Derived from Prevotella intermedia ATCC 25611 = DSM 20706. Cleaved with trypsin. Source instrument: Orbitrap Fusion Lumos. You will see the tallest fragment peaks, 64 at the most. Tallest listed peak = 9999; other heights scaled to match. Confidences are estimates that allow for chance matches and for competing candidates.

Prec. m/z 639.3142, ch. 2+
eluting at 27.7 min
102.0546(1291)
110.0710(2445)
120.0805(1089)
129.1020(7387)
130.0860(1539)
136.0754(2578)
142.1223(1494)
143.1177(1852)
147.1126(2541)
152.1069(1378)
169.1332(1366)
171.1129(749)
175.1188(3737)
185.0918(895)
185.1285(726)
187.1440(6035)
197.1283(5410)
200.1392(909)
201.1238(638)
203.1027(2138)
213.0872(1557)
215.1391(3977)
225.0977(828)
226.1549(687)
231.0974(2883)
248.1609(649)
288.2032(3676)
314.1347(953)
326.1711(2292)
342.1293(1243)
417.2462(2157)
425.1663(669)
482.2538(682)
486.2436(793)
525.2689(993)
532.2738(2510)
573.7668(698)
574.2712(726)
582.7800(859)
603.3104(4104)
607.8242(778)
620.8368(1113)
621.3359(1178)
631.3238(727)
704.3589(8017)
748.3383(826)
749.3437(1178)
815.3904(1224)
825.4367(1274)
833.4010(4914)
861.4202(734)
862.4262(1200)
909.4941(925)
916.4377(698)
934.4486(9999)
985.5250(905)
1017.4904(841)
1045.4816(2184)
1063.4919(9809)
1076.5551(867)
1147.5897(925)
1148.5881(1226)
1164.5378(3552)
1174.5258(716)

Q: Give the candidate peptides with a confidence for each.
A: LTETETADELR
Confidence in the match: 99%

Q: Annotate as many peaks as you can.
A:
102.05,immonium E
175.12,y(1)
187.14,a(2)
197.13,b(2)-18
203.10,int. TE-28
213.09,int. TE-18
215.14,b(2)
231.10,int. TE
288.20,y(2)
326.17,b(3)-18
417.25,y(3)
532.27,y(4)
573.77,y(10)-18^2
574.27,b(5)
603.31,y(5)
704.36,y(6)
815.39,y(7)-18
833.40,y(7)
916.44,y(8)-18
934.45,y(8)
1045.48,y(9)-18
1063.49,y(9)
1164.54,y(10)

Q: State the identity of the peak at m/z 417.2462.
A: The peak at m/z 417.2462 is y(3): the last 3 residues (ELR), charge 1+.

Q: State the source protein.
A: Peptidase M13 (CTM53_01135, A0AAJ3RQY7), residues 294 to 304 (shared; other genes: 13).

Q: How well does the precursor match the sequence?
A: By calculation the m/z is 639.3146, which means an error of -0.6 ppm.

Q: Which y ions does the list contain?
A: y1, y2, y3, y4, y5, y6, y7, y8, y9 and y10.